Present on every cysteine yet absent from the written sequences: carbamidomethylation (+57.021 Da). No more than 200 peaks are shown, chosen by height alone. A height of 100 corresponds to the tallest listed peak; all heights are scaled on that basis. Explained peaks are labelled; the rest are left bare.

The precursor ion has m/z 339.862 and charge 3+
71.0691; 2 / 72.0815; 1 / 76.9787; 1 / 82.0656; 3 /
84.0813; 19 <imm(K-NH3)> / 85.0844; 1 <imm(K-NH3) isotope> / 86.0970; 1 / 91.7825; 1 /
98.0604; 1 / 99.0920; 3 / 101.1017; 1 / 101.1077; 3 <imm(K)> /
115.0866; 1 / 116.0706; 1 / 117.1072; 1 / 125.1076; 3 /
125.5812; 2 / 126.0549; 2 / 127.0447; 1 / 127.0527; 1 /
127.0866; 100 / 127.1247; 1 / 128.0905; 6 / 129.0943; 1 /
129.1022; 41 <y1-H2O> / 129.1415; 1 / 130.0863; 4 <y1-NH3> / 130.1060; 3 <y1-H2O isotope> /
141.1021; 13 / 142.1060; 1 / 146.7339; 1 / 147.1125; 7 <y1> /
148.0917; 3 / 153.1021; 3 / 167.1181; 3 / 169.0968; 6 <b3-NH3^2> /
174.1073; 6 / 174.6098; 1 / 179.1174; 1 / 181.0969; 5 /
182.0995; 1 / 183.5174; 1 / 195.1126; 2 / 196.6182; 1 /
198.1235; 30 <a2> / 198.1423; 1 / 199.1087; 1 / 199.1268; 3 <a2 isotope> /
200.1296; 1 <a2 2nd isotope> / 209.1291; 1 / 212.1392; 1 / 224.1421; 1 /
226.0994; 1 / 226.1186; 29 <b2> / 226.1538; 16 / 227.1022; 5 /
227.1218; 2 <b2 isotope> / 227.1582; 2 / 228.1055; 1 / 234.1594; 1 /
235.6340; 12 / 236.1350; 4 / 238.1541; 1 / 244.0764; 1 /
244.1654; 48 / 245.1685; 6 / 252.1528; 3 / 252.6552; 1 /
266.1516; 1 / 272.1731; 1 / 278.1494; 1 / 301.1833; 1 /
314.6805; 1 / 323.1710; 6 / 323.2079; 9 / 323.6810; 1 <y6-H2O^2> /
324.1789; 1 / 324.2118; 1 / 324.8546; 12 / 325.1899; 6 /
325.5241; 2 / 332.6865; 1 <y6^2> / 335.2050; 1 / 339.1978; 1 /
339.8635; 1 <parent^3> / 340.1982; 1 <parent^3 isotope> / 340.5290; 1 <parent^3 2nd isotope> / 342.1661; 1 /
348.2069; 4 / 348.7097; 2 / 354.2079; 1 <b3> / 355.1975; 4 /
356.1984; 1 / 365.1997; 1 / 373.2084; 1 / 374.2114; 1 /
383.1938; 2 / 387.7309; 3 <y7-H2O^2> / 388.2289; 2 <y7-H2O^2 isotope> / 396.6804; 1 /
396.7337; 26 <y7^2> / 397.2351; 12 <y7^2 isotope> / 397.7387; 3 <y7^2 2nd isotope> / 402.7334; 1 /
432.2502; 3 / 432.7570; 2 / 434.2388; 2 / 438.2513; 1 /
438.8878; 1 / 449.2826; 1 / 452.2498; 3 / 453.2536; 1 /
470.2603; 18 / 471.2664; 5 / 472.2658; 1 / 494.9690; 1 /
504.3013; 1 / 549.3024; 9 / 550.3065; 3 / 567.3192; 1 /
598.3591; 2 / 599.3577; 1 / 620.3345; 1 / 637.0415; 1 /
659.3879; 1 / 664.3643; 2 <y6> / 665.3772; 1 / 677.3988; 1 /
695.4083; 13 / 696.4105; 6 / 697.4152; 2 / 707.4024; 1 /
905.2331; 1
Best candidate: QPKKSSQSK
Estimated confidence: about even, 45%
Could also be: KGEKAATSPK at M+1 (less likely, 5%)
Different peptides fit this precursor.

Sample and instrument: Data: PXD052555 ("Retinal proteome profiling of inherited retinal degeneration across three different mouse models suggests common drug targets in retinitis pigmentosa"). Organism: Mus musculus. Conditions of this sample: material: retina; genotype: wild type; health: healthy; time: postnatal day 38; setting: dark rearing to postnatal day 28, then cyclic light rearing for 9 days; sex: male. The digest was prepared with trypsin. How were the spectra acquired? On Q Exactive, using HCD.